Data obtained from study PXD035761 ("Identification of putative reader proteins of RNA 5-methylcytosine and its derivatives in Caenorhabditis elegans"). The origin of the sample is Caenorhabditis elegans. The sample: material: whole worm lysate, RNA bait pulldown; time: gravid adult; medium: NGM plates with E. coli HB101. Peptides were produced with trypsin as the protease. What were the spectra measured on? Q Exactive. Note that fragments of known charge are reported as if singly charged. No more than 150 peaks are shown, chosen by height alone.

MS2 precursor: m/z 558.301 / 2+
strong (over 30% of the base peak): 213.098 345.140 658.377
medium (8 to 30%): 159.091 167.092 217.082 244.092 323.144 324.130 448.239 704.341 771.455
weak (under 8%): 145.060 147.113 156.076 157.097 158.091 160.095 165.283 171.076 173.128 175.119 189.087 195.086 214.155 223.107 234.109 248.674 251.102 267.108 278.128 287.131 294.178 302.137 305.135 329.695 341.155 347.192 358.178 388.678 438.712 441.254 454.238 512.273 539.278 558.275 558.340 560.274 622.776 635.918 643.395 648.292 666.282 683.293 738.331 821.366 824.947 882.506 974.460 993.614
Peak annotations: y(1)+ +K at 147.113 | y(3)+ +AE at 347.192 | y(4)+ +T at 448.239 | y(6)+ +PL at 658.377 | y(6)++ at 329.695 | y(7)+ +I at 771.455 | b(2)+ +TD at 217.082 | b(3)+ +Q at 345.140 | y(8)-H2O++ at 441.254 | a(2)+ at 189.087 | DQ internal at 244.092 | TAE internal at 302.137 | PLTAE internal at 512.273
Best hit: TDQIPLTAEK
Probability correct: 0.99
Molecular formula: C48H82N12O18 | Matched intensity: 43% | Bonds covered: 6 of 9 | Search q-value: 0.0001 | Taxon: Caenorhabditis elegans | Measured neutral mass: 1114.587 Da | Order not shown by the fragments: T1-D2, P5-L6, A8-E9